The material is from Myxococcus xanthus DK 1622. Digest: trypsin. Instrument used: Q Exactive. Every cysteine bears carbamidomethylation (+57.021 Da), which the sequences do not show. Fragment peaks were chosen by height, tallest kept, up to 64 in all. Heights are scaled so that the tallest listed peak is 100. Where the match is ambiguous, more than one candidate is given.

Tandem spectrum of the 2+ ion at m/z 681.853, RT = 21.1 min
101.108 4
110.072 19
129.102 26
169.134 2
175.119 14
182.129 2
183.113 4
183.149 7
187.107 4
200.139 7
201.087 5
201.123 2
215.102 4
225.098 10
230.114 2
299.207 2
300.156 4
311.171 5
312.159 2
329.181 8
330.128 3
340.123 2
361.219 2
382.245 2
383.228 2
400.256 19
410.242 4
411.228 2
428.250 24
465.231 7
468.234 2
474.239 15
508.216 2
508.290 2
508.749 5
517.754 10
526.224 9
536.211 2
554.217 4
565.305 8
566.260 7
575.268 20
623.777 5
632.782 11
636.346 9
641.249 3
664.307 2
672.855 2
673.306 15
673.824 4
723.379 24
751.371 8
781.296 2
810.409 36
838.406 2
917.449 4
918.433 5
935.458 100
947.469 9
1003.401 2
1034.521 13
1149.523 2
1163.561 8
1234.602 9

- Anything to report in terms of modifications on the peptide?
  No, none.

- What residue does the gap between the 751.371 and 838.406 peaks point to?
  The step is 87.035; serine (S) has residue mass 87.032 and matches it.

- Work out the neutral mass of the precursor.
  M = (m/z − 1.00728) × 2 = 1361.691 Da.

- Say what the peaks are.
  y_1 +R (175.119), y_6 (751.371), y_7 +S (838.406), y_8 +P (935.458), y_8(2+) (468.234), y_9 +V (1034.521), y_10 +E (1163.561), y_11 +A (1234.602), b_2 +KA (200.139), b_3 +E (329.181), b_4 +V (428.250), y_8-H2O (917.449), y_8-NH3 (918.433), b_2-H2O (182.129), b_2-NH3 (183.113), b_3-H2O (311.171), b_3-NH3 (312.159), b_4-H2O (410.242), b_4-NH3 (411.228), a_1 (101.108), a_4 (400.256), parent-H2O(2+) (672.855), internal AE (201.087), internal AEV (300.156)

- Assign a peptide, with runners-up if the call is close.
  KAEVPSPTTYNR - high, 99%
Probable co-eluting peptide: VDDSHSSAGFSVR, 2+, precursor 682.31. Ions: b_2 (215.102), b_3 (330.128), y_3 (361.219), y_4 (508.290), b_5 (554.217), y_5 (565.305), y_6 (636.346), b_6 (641.249), y_7 (723.379), y_8 (810.409), y_9 (947.469), y_11 (1149.523)